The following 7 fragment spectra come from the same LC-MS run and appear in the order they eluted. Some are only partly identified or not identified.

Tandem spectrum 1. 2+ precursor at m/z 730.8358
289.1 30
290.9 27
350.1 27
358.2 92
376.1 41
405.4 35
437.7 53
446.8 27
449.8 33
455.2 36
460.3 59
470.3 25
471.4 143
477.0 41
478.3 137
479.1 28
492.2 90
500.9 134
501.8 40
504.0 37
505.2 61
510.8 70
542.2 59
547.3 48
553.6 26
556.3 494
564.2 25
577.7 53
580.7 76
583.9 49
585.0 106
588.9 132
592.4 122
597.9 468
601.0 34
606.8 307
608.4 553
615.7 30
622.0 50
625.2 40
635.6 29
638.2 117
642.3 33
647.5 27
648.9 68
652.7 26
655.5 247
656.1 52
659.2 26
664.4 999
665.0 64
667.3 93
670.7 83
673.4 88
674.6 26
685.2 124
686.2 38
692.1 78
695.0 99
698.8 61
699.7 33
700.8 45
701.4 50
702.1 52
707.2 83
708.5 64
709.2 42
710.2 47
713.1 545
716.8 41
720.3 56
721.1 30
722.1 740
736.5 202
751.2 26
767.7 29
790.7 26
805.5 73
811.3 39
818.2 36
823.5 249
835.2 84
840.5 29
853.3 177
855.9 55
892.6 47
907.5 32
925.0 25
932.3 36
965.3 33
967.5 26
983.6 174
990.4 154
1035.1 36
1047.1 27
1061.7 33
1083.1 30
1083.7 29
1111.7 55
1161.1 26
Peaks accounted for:
y3 +TDD	350.1
y4 +Q	478.3
y5 +C[+57.0215]	638.2
y7 +QS	853.3
y8 +H	990.4
b1 +[+229.1629]-Q	358.2
b2 +L	471.4
b3 +H	608.4
b4 +Q	736.5
b5 +S	823.5
b6 +C[+57.0215]	983.6
b7 +Q	1111.7
b7++	556.3
b8++ +T	606.8
b9++ +D	664.4
y6-H2O	707.2
y7-H2O	835.2
b5-H2O	805.5
a4	708.5
precursor-H2O++	722.1
y4 isotope	479.1
Putative peptide: [+229.1629]-QLHQSC[+57.0215]QTDD, confident
Chemical formula: C55[13C]4H94N17[15N]O23S | Mass error: +0.4 ppm | Order taken from the database: none

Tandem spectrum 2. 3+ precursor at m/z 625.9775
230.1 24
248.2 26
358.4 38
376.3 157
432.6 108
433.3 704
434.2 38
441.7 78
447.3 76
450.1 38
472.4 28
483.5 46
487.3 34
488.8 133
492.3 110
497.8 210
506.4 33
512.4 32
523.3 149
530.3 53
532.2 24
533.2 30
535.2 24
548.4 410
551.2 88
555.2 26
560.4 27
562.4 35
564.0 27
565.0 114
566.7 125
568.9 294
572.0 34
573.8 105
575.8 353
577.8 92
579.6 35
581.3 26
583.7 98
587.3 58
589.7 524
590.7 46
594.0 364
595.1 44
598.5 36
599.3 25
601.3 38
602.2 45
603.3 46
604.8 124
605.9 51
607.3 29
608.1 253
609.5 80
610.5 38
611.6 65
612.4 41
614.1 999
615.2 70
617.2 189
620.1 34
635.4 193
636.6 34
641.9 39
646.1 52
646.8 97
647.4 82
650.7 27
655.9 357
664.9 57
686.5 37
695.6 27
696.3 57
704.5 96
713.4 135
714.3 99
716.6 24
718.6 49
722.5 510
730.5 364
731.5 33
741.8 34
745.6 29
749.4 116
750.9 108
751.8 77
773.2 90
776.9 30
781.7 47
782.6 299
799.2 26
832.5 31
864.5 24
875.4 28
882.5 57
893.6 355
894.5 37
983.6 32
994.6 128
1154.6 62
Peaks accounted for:
y1 +K[+229.1629]	376.3
y2 +G	433.3
y3 +D	548.4
y4 +S	635.4
y6 +C[+57.0215]S	882.5
y6++	441.7
y7 +T	983.6
y7++	492.3
y8++ +Y	573.8
b3 +[+229.1629]-QN[+0.9840]G	530.3
b5 +TV	730.5
b6 +Y	893.6
b6++	447.3
b7 +T	994.6
b7++	497.8
b8 +C[+57.0215]	1154.6
b8++	577.8
y5-H2O	704.5
y8-H2O++	565.0
b7-H2O++	488.8
b8-H2O++	568.9
b10-H2O++	655.9
b5-NH3 or b11-H2O++	713.4
y5 or b11++	722.5
b12++ or y12-H2O++	750.9
y2 isotope	434.2
y4 isotope	636.6
b5 isotope	731.5
b6 isotope	894.5
Putative peptide: [+229.1629]-QN[+0.9840]GTVYTC[+57.0215]SSDGK[+229.1629], likely

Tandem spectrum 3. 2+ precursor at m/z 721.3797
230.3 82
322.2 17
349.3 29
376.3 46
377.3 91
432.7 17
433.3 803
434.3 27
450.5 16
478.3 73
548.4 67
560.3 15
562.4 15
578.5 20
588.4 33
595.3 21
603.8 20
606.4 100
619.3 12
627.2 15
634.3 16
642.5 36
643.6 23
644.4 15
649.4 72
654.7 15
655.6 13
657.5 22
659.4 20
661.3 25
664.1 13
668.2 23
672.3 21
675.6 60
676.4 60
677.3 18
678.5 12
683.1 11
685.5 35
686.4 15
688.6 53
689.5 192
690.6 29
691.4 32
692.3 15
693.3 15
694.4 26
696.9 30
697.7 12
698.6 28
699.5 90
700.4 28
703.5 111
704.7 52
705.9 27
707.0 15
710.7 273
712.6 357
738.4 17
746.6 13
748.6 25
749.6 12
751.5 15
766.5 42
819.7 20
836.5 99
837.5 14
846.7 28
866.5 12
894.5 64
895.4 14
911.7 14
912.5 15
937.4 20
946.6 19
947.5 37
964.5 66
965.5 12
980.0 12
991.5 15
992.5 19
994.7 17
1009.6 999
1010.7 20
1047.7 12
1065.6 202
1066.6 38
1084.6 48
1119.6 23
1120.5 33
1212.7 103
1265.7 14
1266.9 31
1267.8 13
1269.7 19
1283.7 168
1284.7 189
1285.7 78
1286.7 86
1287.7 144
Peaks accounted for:
y1 +K[+229.1629]	376.3
y2 +G	433.3
y3 +N[+0.9840]	548.4
y4 +Q	676.4
y5 +C[+57.0215]	836.5
y6 +Q	964.5
y7 +T	1065.6
b1 +[+229.1629]-F	377.3
b2 +T	478.3
b3 +Q	606.4
b4 +C[+57.0215]	766.5
b5 +Q	894.5
b6 +N[+0.9840]	1009.6
b7 +G	1066.6
y4-NH3	659.4
y6-NH3	947.5
b3-H2O	588.4
a1	349.3
precursor-H2O++	712.6
y2 isotope	434.3
y4 isotope	677.3
y5 isotope	837.5
b5 isotope	895.4
y6 isotope	965.5
b6 isotope	1010.7
Putative peptide: [+229.1629]-FTQC[+57.0215]QN[+0.9840]GK[+229.1629], confident
Chemical formula: C56[13C]8H102N14[15N]2O19S | Mass error: +0.8 ppm | Order taken from the database: none

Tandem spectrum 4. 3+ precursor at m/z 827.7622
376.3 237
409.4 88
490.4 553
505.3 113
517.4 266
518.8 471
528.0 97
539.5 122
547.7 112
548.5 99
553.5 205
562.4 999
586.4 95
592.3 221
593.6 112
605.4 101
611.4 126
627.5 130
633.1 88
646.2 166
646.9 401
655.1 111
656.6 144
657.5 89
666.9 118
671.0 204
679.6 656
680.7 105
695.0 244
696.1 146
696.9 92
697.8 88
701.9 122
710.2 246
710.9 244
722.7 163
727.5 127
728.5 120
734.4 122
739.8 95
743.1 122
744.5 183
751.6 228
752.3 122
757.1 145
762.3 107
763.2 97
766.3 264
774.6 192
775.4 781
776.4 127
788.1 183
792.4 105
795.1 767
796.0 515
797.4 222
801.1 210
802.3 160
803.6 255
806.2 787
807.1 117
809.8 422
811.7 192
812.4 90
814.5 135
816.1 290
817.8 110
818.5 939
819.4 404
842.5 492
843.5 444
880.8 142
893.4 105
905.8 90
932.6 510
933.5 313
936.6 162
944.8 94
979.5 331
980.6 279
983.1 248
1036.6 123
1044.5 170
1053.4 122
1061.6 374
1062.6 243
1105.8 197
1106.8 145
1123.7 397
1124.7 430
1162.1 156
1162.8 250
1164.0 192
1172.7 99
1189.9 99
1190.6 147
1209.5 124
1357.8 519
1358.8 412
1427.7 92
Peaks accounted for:
y1 +K[+229.1629]	376.3
y2 +E	505.3
y3 +S	592.3
y5 +PE	818.5
y6 +N	932.6
y7 +E	1061.6
y10 +PAQ	1357.8
y10++	679.6
y12++ +GS	751.6
b3 +[+229.1629]-SSL	517.4
b5 +PL	727.5
b6 +D	842.5
b7 +H	979.5
b7++	490.4
b8 +G	1036.6
b8++	518.8
b9 +S	1123.7
b9++	562.4
b9-H2O++	553.5
y5 isotope	819.4
y6 isotope	933.5
y7 isotope	1062.6
y10 isotope	1358.8
Putative peptide: [+229.1629]-SSLPLDHGSPAQENPESEK[+229.1629] via the M+1 peak, confident
Chemical formula: C100[13C]8H172N26[15N]2O38 | Order taken from the database: S1-L3, P4-L5, P10-Q12, P15-E16

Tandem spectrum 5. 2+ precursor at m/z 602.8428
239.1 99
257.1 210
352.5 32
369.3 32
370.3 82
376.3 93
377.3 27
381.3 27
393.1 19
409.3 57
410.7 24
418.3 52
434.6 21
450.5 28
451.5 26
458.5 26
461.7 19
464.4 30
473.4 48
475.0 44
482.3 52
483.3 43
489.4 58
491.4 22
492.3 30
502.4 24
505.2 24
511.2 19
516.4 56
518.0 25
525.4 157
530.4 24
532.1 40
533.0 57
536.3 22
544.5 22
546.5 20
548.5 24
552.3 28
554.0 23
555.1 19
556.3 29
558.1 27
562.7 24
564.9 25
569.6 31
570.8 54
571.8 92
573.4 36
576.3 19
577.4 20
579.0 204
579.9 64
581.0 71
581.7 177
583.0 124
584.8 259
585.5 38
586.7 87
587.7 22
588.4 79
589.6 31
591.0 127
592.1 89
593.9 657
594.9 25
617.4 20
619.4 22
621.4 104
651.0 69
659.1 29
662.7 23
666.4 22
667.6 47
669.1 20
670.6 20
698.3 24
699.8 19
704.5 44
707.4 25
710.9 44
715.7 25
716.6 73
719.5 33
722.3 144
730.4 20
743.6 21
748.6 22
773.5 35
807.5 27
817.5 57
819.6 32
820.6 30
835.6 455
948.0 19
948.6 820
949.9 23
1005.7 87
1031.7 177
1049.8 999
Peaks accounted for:
y2 +TH	257.1
y3 +L	370.3
b2 +[+229.1629]-YV	492.3
b3 +E	621.4
b4 +T	722.3
b5 +L	835.6
b6 +L	948.6
b7 +T	1049.8
y2-H2O	239.1
b4-H2O	704.5
b7-H2O	1031.7
a2	464.4
precursor-H2O++	593.9
Putative peptide: [+229.1629]-YVETLLTH, confident
Chemical formula: C53[13C]4H90N11[15N]O16 | Mass error: +0.7 ppm | Order taken from the database: Y1-V2

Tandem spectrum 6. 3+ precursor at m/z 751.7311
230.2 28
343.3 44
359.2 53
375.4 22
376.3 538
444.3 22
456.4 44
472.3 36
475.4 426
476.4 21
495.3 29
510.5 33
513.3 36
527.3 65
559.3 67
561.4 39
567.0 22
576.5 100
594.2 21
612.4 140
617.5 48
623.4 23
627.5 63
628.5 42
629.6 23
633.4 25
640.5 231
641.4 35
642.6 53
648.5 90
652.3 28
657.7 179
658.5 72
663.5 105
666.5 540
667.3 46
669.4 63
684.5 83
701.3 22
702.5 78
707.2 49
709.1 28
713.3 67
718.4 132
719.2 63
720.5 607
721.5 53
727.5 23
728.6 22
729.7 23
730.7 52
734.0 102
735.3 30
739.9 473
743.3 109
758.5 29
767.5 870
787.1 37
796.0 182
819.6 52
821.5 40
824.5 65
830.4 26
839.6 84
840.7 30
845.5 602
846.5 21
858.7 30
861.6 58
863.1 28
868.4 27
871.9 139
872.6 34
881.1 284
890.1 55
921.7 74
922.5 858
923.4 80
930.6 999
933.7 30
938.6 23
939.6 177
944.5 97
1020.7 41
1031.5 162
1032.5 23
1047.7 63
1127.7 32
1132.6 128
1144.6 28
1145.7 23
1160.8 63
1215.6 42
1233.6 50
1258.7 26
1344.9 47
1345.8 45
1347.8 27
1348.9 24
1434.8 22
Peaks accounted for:
y1 +K[+229.1629]	376.3
y2 +V	475.4
y3 +T	576.5
y4 +S	663.5
y5 +G	720.5
y6 +V	819.6
y7 +N	933.7
y8 +S	1020.7
y9++ +T	561.4
y11++ +PL	666.5
b1 +[+229.1629]-E	359.2
b3 +EA	559.3
b6 +S[+79.9663]PV	922.5
b8 +PL	1132.6
b9 +T	1233.6
b11 +SN	1434.8
b12++ +V	767.5
b13++ +G	796.0
y5-H2O	702.5
y11-H2O++	657.7
b6-H3PO4	824.5
b9-H2O	1215.6
b15-H2O++	881.1
b16-H2O++	930.6
y2 isotope	476.4
y5 isotope	721.5
b6 isotope	923.4
Putative peptide: [+229.1629]-EEAS[+79.9663]PVPLTSNVGSTVK[+229.1629], probable
Chemical formula: C89[13C]8H164N21[15N]2O35P | Mass error: +0.3 ppm | Order taken from the database: E2-A3, S4-V6, P7-L8

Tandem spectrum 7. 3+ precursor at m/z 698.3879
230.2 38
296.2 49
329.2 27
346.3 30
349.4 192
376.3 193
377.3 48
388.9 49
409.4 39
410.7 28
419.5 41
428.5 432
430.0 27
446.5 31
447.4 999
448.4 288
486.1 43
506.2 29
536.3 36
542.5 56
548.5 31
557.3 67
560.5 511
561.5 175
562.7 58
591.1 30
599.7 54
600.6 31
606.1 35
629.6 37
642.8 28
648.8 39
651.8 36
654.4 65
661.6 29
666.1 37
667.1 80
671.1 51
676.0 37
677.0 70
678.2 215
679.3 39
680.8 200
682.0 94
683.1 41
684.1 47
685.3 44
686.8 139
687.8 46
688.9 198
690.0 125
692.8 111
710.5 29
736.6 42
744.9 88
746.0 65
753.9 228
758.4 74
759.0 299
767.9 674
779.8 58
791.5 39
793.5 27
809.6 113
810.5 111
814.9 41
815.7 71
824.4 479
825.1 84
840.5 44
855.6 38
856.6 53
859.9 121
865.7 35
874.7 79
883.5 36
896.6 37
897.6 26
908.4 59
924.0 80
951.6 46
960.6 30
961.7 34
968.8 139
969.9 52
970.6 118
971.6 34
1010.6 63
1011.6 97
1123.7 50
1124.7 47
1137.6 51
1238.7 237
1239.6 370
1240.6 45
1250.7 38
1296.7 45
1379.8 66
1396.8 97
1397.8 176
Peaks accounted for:
y1 +K[+229.1629]	376.3
y2 +A	447.4
y3 +I	560.5
y4++ +H	349.4
y6 +GT	855.6
y6++	428.5
y7 +D	970.6
b1 +[+229.1629]-V	329.2
b3 +W[+31.9898]Y	710.5
b4 +V	809.6
b5 +S	896.6
b6 +N	1010.6
b7 +I	1123.7
b8 +D	1238.7
b10 +GT	1396.8
b11++ +H	767.9
b12++ +I	824.4
b13++ +A	859.9
y1 isotope	377.3
y2 isotope	448.4
y3 isotope	561.5
b5 isotope	897.6
y7 isotope	971.6
Putative peptide: [+229.1629]-VW[+31.9898]YVSNIDGTHIAK[+229.1629], probable
Chemical formula: C90[13C]8H151N21[15N]2O27 | Mass error: +2.9 ppm | Order taken from the database: W2-Y3, G9-T10

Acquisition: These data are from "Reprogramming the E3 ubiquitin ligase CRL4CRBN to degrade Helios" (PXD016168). The sample originates from Homo sapiens. Sample conditions: run type: fraction series; strain: Jurkat; material: cells; health: T-cell acute lymphoblastic leukemia cell line; time: 4 hours; tmt channels: vehicle (DMSO) x3, ALV1 1 µM, ALV2 1 µM; fraction: 12. Proteins were digested with trypsin. Fragmentation by CID; spectra measured on Orbitrap Fusion Lumos. Fragment masses are of low resolution, good to about 0.5 m/z.